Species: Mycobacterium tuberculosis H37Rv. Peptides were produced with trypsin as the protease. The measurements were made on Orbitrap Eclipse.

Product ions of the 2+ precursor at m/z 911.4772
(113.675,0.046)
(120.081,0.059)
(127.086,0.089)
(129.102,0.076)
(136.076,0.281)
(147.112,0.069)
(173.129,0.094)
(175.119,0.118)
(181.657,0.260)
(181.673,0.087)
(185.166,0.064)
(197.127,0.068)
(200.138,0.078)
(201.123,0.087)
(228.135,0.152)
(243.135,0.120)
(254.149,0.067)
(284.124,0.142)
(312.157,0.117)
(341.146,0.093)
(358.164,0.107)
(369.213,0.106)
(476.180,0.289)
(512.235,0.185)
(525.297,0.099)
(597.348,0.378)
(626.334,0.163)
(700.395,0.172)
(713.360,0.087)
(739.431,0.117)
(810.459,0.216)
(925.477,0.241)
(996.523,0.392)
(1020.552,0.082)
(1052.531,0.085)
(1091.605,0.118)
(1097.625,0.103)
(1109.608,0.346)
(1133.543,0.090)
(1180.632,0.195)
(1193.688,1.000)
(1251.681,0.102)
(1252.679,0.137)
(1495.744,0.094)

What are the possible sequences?
1. GGLVDEAALADAITGGHVR (99%)

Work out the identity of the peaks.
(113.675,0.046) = unassigned
(120.081,0.059) = unassigned
(127.086,0.089) = unassigned
(129.102,0.076) = unassigned
(136.076,0.281) = unassigned
(147.112,0.069) = unassigned
(173.129,0.094) = unassigned
(175.119,0.118) = y1
(181.657,0.260) = unassigned
(181.673,0.087) = unassigned
(185.166,0.064) = unassigned
(197.127,0.068) = unassigned
(200.138,0.078) = a3
(201.123,0.087) = unassigned
(228.135,0.152) = b3
(243.135,0.120) = unassigned
(254.149,0.067) = unassigned
(284.124,0.142) = unassigned
(312.157,0.117) = unassigned
(341.146,0.093) = unassigned
(358.164,0.107) = unassigned
(369.213,0.106) = unassigned
(476.180,0.289) = unassigned
(512.235,0.185) = unassigned
(525.297,0.099) = y5
(597.348,0.378) = unassigned
(626.334,0.163) = y6
(700.395,0.172) = unassigned
(713.360,0.087) = b8
(739.431,0.117) = y7
(810.459,0.216) = y8
(925.477,0.241) = y9
(996.523,0.392) = y10
(1020.552,0.082) = unassigned
(1052.531,0.085) = unassigned
(1091.605,0.118) = y11-H2O
(1097.625,0.103) = unassigned
(1109.608,0.346) = y11
(1133.543,0.090) = unassigned
(1180.632,0.195) = y12
(1193.688,1.000) = unassigned
(1251.681,0.102) = y13
(1252.679,0.137) = y13 isotope
(1495.744,0.094) = y15

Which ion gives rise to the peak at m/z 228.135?
Ion b3 is the peak at m/z 228.135: the first 3 residues (GGL), charge 1+.

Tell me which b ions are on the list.
b3 and b8.

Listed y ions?
y1, y5, y6, y7, y8, y9, y10, y11, y12, y13 and y15.